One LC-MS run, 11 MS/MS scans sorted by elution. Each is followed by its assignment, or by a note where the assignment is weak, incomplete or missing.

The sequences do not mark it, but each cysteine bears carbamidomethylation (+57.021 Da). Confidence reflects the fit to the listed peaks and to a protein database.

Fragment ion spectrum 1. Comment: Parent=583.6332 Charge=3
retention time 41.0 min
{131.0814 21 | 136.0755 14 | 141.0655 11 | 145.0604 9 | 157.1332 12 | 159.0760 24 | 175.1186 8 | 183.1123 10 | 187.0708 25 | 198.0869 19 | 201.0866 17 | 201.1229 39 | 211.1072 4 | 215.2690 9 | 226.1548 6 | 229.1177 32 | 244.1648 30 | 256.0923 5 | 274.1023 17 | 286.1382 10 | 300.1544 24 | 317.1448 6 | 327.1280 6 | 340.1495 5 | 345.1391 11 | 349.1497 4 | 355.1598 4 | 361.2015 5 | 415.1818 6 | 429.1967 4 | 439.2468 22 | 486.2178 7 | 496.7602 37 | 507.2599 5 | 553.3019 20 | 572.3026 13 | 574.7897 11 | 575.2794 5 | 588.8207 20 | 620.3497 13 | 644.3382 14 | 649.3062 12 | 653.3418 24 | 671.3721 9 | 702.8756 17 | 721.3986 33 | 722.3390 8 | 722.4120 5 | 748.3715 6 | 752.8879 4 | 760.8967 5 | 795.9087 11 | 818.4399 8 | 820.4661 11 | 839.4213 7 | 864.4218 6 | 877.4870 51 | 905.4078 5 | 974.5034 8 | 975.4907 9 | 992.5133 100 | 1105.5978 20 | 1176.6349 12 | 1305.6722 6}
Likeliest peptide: unassigned

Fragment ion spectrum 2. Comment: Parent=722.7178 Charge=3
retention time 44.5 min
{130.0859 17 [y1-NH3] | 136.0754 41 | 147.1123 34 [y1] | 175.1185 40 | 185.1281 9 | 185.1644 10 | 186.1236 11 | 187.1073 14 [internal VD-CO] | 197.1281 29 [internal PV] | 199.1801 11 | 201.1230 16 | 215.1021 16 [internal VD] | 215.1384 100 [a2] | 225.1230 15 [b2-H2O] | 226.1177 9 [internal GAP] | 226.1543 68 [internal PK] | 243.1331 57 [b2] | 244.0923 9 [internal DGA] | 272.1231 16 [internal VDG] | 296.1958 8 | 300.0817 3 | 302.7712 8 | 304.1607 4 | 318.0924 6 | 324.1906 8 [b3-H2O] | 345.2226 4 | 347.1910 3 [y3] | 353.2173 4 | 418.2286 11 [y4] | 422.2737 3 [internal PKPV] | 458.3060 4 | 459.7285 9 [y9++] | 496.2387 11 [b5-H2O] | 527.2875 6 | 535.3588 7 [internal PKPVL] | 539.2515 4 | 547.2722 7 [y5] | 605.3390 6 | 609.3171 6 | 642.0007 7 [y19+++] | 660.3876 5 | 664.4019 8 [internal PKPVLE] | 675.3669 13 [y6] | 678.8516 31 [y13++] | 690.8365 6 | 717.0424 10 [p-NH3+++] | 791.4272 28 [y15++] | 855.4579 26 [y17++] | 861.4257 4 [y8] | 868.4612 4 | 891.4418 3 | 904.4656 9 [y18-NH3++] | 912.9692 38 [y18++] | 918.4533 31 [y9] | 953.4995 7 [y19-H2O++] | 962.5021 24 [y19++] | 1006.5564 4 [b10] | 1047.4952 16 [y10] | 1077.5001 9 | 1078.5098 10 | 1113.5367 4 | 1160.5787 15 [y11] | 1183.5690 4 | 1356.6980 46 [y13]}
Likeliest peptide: ELVDGAPKPVLEGAN(deam)KEAAEK [98%]

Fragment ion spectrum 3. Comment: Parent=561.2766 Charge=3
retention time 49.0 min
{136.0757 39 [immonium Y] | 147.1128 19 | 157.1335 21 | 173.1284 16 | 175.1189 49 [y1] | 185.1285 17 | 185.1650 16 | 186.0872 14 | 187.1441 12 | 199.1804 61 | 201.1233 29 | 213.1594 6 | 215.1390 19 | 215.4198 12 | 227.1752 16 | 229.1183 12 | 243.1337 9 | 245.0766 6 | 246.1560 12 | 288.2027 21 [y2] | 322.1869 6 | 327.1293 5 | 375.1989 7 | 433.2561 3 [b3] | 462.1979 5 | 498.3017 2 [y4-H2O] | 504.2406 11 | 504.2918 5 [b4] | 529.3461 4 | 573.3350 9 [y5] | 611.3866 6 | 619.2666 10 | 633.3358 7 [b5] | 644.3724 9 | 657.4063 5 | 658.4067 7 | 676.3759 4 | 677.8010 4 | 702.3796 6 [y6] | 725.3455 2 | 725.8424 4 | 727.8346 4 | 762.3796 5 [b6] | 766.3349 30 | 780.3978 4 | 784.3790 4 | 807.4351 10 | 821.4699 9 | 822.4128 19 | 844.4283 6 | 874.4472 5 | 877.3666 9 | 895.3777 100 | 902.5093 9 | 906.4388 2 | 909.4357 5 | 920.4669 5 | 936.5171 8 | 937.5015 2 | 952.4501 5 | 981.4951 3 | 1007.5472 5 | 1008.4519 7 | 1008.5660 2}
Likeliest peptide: RYLAEEDTEGLDIR as its M+2 isotope [90%]

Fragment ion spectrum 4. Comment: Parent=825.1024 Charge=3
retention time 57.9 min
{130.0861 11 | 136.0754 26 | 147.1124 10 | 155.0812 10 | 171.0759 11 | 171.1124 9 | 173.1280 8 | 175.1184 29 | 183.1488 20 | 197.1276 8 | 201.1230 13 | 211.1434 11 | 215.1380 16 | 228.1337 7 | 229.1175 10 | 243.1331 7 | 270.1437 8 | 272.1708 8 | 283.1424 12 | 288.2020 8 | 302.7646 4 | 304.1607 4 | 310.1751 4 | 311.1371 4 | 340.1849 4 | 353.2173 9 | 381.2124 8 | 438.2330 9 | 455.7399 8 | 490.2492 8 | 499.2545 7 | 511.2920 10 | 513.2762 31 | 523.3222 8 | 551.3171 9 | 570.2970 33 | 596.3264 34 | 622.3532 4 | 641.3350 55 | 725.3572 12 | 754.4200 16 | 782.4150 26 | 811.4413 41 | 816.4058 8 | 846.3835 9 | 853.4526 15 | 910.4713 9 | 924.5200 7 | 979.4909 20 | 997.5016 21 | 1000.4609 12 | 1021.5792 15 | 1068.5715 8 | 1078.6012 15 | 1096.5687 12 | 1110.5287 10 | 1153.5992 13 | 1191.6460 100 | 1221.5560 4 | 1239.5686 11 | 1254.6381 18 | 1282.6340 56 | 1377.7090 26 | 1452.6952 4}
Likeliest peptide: unassigned

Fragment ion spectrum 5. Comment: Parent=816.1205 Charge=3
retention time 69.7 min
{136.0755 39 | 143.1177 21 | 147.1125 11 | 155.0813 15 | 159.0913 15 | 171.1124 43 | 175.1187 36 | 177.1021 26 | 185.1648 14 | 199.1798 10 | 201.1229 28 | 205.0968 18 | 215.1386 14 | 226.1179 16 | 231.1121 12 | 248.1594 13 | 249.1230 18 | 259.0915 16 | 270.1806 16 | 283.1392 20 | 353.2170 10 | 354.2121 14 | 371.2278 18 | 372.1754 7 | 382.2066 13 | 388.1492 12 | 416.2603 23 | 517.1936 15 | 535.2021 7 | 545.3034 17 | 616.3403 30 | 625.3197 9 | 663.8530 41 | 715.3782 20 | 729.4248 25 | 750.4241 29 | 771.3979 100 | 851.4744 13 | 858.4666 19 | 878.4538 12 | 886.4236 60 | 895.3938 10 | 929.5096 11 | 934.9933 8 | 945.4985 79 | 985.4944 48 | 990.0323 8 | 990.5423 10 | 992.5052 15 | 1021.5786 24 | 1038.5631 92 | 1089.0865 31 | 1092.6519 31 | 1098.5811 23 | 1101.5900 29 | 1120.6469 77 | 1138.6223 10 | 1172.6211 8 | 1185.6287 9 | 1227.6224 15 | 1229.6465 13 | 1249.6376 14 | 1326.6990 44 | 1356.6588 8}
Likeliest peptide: none found

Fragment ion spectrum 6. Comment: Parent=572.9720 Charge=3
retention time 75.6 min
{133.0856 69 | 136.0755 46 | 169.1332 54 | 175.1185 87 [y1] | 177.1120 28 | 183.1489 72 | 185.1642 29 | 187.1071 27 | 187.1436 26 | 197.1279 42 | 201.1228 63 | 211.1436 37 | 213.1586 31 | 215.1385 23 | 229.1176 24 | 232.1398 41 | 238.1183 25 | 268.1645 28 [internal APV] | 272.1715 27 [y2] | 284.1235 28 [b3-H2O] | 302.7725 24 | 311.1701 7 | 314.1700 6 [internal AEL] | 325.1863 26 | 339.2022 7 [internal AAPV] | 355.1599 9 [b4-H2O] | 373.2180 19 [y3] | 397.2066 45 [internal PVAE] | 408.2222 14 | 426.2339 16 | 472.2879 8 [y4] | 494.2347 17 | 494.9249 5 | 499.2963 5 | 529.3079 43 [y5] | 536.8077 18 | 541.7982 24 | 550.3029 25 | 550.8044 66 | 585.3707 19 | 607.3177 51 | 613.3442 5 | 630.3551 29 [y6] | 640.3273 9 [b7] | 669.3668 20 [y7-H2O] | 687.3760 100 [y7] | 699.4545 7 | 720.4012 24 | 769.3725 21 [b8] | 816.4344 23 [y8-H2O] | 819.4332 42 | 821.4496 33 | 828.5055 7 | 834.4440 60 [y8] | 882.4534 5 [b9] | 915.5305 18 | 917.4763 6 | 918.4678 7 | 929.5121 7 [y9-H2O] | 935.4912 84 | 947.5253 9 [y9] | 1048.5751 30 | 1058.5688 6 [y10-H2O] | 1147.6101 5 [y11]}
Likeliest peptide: ETAAPVAELFGTGVTPR as its M+1 isotope [99%]

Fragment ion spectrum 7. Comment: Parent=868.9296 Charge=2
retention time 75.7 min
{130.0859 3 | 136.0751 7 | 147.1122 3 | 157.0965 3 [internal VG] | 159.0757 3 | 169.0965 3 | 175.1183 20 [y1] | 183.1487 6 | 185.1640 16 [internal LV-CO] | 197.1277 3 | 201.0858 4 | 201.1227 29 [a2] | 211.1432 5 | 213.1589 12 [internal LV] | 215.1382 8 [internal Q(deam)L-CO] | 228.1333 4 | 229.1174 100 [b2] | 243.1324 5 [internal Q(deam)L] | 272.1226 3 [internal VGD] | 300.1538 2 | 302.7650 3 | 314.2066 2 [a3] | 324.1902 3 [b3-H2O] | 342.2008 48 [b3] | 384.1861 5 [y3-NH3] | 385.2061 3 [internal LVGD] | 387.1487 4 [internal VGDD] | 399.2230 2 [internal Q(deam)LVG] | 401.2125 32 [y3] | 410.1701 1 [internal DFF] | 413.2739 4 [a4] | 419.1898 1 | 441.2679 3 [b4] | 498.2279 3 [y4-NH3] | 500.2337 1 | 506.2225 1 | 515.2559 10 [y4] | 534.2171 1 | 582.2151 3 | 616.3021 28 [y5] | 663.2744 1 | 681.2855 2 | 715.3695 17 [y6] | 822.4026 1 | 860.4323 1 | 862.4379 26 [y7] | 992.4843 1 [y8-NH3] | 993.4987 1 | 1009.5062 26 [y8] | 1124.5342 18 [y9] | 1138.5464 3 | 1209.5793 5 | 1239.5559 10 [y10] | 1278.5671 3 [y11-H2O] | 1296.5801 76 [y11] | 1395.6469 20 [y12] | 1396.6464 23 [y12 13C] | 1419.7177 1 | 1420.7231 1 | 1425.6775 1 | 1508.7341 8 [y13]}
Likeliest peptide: VQ(deam)LVGDDFFVTNPER [75%]; VQ(deam)IVGDDFFVTNPER [25%]

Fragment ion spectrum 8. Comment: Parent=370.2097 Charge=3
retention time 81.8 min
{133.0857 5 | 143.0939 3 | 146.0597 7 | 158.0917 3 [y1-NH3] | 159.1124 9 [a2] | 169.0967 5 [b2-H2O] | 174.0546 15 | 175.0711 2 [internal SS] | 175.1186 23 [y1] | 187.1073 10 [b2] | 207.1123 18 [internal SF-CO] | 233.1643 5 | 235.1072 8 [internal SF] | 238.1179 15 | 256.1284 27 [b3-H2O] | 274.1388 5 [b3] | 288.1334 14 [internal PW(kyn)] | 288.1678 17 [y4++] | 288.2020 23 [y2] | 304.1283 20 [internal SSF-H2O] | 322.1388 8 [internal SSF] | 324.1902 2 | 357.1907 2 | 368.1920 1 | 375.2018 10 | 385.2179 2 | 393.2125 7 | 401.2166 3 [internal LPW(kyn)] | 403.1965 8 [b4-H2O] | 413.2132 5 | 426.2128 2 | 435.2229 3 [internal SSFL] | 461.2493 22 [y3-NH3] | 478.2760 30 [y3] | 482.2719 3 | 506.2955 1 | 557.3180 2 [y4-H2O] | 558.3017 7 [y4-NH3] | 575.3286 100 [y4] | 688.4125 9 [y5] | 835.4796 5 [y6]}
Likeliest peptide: VSSFLPW(kyn)IR [90%]

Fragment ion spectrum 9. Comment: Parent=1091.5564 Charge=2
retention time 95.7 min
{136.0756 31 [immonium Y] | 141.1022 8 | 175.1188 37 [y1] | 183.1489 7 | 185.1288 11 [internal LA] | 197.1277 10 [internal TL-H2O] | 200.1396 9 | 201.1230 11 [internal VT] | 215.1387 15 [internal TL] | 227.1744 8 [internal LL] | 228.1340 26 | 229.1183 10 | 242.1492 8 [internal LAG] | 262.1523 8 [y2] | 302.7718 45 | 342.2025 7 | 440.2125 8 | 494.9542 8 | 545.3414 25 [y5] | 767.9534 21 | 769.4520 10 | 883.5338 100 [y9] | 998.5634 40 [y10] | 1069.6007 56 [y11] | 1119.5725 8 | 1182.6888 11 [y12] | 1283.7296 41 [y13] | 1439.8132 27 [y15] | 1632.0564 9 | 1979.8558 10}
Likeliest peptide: STFGADYGVTLADGPLAGLLSR as its M+1 isotope [90%]

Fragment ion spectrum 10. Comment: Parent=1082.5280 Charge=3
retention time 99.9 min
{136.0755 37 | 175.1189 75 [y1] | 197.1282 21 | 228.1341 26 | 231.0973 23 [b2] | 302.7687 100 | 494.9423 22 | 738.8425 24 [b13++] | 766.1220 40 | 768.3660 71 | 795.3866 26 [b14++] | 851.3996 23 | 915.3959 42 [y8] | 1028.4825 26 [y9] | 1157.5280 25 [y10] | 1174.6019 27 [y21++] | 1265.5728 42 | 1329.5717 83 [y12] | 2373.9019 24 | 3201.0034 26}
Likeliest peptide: TESGFTQM(ox)PPRDILLTIGDEIM(diox)ASANSFR [35%]

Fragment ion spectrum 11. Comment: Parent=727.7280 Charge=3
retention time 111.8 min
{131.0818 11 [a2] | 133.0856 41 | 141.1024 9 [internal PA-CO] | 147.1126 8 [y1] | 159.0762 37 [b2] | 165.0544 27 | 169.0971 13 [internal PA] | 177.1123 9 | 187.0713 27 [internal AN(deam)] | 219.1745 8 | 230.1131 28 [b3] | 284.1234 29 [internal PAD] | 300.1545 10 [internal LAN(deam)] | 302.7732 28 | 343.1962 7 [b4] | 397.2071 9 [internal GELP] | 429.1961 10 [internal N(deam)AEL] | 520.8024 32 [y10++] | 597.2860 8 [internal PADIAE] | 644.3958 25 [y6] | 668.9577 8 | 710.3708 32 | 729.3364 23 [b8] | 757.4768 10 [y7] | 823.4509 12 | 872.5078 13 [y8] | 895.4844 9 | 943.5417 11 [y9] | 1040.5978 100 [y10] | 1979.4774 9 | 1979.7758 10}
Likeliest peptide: SAALAN(deam)AELGELPADIAELIAK [90%]

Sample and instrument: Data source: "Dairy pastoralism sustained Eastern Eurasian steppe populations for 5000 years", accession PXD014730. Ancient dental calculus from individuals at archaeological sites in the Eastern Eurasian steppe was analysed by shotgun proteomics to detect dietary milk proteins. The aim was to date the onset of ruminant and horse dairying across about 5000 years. Dental calculus demineralized, proteins extracted with a modified SP3 protocol, digested and analysed by LC-MS/MS on a Thermo Q Exactive. Conditions of this sample: organism: Homo sapiens (ancient); material: dental calculus; extract: demineralized, SP3 protein extraction. Proteins were digested with trypsin. Instrument used: Q Exactive.